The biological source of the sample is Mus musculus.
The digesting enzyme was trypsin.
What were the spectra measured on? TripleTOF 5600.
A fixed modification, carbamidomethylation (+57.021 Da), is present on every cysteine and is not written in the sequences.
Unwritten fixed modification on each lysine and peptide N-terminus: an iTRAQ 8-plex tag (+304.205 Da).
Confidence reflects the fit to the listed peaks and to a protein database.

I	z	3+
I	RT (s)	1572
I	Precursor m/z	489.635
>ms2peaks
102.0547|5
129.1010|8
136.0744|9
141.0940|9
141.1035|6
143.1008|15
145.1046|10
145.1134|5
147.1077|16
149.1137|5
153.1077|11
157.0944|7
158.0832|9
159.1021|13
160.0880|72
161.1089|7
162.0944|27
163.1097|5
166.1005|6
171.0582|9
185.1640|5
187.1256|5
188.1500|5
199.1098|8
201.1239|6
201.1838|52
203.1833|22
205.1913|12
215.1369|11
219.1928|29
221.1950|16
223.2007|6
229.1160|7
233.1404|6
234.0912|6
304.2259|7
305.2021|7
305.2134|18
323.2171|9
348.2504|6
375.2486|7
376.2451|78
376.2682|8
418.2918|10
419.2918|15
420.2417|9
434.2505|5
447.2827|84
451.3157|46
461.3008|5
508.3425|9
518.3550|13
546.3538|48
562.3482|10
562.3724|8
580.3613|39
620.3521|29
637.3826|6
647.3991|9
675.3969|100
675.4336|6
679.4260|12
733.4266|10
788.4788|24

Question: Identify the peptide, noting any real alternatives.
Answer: AAVELVEK
Confidence: 0.99

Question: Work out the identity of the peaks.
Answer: imm. E 102.0547; internal VE-CO 201.1239; internal VE 229.1160; tag ion 305.2134; a1 348.2504; b1 376.2451; a2 419.2918; b2 447.2827; y1 451.3157; a3 518.3550; b3 546.3538; y2-H2O 562.3482; y2 580.3613; a4 647.3991; b4 675.3969; y3 679.4260; b5 788.4788

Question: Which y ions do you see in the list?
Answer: y1, y2 and y3.

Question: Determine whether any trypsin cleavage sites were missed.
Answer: No, none.

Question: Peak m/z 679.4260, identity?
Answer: What appears at m/z 679.4260 is y3, namely the last 3 residues (VEK), charge 1+.